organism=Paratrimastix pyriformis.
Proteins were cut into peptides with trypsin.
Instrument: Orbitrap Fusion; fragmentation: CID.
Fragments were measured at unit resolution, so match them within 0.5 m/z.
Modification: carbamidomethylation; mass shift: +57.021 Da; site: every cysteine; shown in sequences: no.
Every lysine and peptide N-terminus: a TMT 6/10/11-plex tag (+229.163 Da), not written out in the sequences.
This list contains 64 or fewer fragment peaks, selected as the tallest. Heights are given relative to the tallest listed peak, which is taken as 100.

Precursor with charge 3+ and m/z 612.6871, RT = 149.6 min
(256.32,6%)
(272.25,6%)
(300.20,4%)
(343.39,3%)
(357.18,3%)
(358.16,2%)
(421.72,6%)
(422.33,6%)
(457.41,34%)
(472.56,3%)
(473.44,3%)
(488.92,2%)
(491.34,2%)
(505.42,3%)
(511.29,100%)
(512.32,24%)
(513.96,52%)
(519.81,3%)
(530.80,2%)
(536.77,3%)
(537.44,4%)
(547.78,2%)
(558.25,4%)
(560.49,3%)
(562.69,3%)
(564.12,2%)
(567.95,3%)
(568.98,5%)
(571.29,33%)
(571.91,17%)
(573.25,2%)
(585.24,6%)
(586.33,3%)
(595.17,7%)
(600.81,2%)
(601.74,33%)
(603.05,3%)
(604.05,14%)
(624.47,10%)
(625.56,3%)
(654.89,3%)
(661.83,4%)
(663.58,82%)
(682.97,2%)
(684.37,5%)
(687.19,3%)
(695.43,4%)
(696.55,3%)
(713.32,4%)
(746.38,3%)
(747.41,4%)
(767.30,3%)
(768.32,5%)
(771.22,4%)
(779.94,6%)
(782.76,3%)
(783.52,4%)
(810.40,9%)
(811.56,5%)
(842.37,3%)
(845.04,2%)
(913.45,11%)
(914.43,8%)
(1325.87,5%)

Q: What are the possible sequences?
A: ELLQEALDALPAAPR
Posterior probability: 99%

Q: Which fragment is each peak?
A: 272.25 = y2+; 343.39 = y3+; 511.29 = y5+; 624.47 = y6+; 810.40 = y8+; 682.97 = y13++; 585.24 = b3+; 713.32 = b4+; 842.37 = b5+; 913.45 = b6+; 457.41 = b6++; 513.96 = b7++; 571.29 = b8++; 1325.87 = b10+; 663.58 = b10++; 747.41 = b12++; 512.32 = y5+ isotope; 625.56 = y6+ isotope; 811.56 = y8+ isotope; 914.43 = b6+ isotope

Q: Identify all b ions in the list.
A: b3, b4, b5, b6, b7, b8, b10 and b12.

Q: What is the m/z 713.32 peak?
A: It is b4+ at m/z 713.32: the first 4 residues (ELLQ), charge 1+.